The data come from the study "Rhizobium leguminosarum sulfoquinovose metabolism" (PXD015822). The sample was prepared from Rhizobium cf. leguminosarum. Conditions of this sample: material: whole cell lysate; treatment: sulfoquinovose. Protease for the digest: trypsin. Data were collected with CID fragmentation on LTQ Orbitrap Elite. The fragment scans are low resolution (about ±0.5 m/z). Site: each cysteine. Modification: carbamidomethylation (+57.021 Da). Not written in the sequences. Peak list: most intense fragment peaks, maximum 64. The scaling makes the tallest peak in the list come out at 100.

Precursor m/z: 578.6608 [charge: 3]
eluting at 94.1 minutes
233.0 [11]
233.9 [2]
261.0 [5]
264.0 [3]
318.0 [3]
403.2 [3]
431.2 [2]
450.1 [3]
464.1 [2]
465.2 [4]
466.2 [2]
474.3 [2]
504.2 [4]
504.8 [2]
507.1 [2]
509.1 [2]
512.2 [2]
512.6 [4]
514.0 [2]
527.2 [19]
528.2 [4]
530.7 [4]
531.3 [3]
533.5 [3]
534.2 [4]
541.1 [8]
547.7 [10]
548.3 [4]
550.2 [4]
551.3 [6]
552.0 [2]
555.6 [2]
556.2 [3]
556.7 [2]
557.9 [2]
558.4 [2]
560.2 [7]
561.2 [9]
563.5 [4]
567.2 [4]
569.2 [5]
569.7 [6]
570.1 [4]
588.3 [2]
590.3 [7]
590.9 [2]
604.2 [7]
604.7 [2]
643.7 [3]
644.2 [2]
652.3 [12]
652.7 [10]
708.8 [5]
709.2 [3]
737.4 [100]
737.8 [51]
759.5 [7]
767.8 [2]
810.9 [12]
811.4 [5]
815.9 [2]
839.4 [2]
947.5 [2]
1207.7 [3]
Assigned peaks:
m/z 527.2: y5
m/z 947.5: y9
m/z 474.3: y9^2
m/z 530.7: y10^2
m/z 588.3: y11^2
m/z 652.3: y12^2
m/z 709.2: y13^2
m/z 737.8: y14^2
m/z 810.9: y15^2
m/z 431.2: b4
m/z 547.7: b10^2
m/z 1207.7: b11
m/z 233.0: a2
m/z 528.2: y5 13C
Candidate peptides: {"LFGLQDLVHALPPASR": 0.99}
PTMs: none | Elemental formula: C80H128N22O21 | Cleavages seen: 9 of 15 | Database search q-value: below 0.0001 | Precursor neutral mass: 1732.961 Da | Residues whose order the peaks leave open: V8-A10, P12-R16